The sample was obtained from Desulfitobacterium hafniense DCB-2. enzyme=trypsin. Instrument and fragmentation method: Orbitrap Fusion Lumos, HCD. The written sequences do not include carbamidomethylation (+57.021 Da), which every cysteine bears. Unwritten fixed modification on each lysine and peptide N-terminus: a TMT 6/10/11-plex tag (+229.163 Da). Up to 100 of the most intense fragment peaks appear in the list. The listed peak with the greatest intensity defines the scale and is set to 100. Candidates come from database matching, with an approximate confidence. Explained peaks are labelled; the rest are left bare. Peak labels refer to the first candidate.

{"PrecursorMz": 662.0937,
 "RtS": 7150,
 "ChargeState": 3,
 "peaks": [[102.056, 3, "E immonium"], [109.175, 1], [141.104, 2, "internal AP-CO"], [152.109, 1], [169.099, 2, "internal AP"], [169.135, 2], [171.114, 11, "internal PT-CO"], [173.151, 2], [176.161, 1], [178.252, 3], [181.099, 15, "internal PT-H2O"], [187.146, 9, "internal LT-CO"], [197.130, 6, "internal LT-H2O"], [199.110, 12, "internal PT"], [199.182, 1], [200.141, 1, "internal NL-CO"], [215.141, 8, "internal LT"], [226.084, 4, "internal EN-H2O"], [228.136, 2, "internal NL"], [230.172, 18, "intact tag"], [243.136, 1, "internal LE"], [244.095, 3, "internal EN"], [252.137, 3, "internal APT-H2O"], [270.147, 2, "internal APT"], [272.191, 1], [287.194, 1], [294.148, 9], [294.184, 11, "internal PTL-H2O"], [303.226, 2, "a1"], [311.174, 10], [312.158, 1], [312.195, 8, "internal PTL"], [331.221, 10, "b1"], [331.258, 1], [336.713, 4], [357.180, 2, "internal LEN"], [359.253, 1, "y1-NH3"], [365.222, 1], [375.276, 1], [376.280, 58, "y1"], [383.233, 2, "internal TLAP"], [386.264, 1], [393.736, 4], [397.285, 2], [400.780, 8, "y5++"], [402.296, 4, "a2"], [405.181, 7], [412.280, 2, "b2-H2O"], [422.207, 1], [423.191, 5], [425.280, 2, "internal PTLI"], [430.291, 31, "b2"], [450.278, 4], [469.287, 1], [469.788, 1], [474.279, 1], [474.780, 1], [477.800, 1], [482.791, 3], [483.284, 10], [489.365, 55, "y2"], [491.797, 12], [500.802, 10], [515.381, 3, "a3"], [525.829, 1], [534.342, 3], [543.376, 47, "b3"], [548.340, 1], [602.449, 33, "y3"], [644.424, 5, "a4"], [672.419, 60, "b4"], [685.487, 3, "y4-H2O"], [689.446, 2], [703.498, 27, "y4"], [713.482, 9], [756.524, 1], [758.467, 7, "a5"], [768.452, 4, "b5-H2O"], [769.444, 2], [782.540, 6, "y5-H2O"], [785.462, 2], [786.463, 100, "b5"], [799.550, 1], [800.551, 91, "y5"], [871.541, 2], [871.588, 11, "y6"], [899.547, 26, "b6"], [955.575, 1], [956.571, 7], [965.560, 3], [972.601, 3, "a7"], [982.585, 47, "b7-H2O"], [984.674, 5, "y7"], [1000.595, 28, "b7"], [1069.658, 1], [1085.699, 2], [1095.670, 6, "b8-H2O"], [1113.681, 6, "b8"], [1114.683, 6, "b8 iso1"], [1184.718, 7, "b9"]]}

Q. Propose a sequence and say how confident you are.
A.
- TVLENLTLAPTLIK 0.99

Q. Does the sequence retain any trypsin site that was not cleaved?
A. None.

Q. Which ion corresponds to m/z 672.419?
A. The signal at m/z 672.419 is annotated b4: the first 4 residues (TVLE), charge 1+.

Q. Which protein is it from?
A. ABC transporter related (Dhaf_1042, B8FZM8), residues 93 to 106.

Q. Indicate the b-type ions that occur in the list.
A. b1, b2, b3, b4, b5, b6, b7, b8 and b9.